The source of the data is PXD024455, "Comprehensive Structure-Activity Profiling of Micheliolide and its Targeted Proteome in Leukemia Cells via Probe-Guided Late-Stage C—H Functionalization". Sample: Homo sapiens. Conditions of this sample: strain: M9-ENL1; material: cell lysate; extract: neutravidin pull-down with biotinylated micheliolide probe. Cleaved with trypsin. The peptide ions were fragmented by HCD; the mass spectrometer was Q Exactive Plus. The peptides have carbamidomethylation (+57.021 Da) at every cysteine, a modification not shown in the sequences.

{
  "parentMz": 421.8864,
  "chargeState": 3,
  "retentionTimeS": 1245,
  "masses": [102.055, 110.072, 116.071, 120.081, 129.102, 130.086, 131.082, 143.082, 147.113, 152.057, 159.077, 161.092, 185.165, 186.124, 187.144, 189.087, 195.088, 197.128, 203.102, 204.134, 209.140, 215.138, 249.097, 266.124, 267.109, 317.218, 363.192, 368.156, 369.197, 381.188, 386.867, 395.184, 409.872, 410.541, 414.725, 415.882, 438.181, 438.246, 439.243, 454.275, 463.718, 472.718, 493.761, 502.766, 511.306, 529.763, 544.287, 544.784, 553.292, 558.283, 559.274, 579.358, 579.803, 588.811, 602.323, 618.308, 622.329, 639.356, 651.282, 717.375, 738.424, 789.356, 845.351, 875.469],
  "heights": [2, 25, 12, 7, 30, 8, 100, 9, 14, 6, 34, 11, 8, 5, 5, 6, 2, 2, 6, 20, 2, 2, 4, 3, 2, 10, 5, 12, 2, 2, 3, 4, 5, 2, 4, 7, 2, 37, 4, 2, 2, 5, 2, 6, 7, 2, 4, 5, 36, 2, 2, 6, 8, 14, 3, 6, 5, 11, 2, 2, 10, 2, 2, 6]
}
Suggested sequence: SATEHVQGHLGK [0.99]
Molecular formula: C53H86N18O18 | Monoisotopic mass: 1262.6367 Da | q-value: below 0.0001 | Protein match: Beta-adrenergic receptor kinase 1 (GRK2, P25098) | Position in protein: 127-138 | Species: Homo sapiens | Precursor neutral mass: 1262.637 Da | Residues the ladder does not order: Q7-G8
Peak annotations:
m/z 147.11: y1
m/z 204.13: y2
m/z 317.22: y3
m/z 454.28: y4
m/z 639.36: y6
m/z 738.42: y7
m/z 438.25: y8^2+
m/z 502.77: y9^2+
m/z 553.29: y10^2+
m/z 369.20: y10^3+
m/z 588.81: y11^2+
m/z 159.08: b2
m/z 559.27: b11^2+
m/z 129.10: y1-H2O
m/z 130.09: y1-NH3
m/z 186.12: y2-H2O
m/z 622.33: y6-NH3
m/z 493.76: y9-H2O^2+
m/z 544.29: y10-H2O^2+
m/z 544.78: y10-NH3^2+
m/z 579.80: y11-H2O^2+
m/z 131.08: a2
m/z 415.88: precursor-H2O^3+
m/z 195.09: internal GH
m/z 249.10: internal EH-H2O
m/z 267.11: internal EH
m/z 368.16: internal TEH
m/z 102.06: imm. E
m/z 110.07: imm. H